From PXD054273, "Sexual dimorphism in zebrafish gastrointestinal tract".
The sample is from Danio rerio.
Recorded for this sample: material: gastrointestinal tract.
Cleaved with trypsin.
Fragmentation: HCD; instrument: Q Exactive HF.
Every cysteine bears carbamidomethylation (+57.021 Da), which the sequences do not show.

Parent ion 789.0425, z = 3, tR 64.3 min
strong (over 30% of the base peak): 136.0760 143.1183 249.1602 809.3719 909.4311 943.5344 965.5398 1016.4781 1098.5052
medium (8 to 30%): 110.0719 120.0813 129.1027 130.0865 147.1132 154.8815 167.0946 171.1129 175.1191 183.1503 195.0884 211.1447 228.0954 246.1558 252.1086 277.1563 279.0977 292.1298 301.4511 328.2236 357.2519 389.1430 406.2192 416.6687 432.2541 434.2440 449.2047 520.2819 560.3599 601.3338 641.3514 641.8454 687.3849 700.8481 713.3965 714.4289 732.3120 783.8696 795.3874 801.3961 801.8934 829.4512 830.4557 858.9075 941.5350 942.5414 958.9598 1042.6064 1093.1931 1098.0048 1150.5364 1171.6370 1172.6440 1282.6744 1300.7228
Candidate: GLYDVTVGCHLSCLDDKVEGK (confidence 99%)
Modified residues: only the fixed ones; Precursor error: -1.4 ppm; Matched intensity: 39%; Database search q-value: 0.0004; Species: Danio rerio; Precursor neutral mass: 2364.106 Da; Residues the ladder does not order: G1-L2, G8-C9, H10-L11, S12-V18, E19-G20
Fragment ions: 147.1132 = y1, 167.0946 = y3²⁺, 1150.5364 = y10, 700.8481 = y12²⁺, 809.3719 = y14²⁺, 858.9075 = y15²⁺, 909.4311 = y16²⁺, 958.9598 = y17²⁺, 1016.4781 = y18²⁺, 1098.0048 = y19²⁺, 171.1129 = b2, 449.2047 = b4, 129.1027 = y1-H2O, 130.0865 = y1-NH3, 143.1183 = a2, 110.0719 = imm(H), 136.0760 = imm(Y), 1098.5052 = y19²⁺ isotope